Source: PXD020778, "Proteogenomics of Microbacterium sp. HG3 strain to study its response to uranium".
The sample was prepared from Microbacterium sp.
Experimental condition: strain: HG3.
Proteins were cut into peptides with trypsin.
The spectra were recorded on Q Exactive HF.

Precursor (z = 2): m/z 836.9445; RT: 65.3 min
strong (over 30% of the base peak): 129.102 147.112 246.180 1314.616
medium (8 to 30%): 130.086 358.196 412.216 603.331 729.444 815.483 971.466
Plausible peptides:
1. KPADDM(ox)AIIVEDLVK [probable]
Theoretical neutral mass: 1671.8753 Da
Bond coverage: 6 of 14
Measured neutral mass: 1671.874 Da
Peak labels: 147.112 = y1; 246.180 = y2; 603.331 = y5; 815.483 = y7; 412.216 = b4; 1314.616 = b12; 129.102 = y1-H2O; 130.086 = y1-NH3